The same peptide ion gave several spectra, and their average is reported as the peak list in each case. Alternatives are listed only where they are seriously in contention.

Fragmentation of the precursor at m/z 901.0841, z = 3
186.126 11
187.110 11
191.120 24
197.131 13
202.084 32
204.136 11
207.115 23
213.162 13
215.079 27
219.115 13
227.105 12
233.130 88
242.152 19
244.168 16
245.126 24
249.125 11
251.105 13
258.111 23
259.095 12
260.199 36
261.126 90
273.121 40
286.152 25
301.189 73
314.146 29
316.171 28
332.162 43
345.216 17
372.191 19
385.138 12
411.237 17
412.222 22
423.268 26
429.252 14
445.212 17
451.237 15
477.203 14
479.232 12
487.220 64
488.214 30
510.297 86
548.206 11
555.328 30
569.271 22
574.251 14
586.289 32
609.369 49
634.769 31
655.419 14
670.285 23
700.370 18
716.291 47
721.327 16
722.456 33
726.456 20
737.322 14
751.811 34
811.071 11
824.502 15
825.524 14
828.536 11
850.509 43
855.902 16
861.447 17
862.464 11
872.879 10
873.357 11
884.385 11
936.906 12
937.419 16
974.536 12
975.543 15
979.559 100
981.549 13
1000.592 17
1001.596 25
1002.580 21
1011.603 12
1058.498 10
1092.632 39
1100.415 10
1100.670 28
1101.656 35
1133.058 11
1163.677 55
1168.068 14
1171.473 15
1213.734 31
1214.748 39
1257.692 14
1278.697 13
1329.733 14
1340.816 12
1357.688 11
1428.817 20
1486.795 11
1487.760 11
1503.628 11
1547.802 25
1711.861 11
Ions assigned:
ion	m/z
a2	233.13
y2	260.20
b2	261.13
b3-H2O	314.15
int(PAF)	316.17
b3	332.16
y3	423.27
int(PAFE)	445.21
a4	451.24
int(AFEE)	477.20
b4	479.23
y4	510.30
int(PAFEE)	574.25
y5	609.37
int(PAFEEF)	721.33
y6	722.46
b6	737.32
y7	850.51
b7	884.39
y8	979.56
y9	1092.63
y10	1163.68
y11	1278.70
y14-CH4SO	1547.80
Best match: YPAFEEFY[Carbamyl]GM[Oxidation]EDAIEQIVSYLK [very strong, 99%]
PTMs: carbamylation on Y8 and oxidation on M10
Theoretical neutral mass: 2700.2305 Da
Taxon: Escherichia coli

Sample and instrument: Sample species: Escherichia coli. Fragmentation technique: HCD.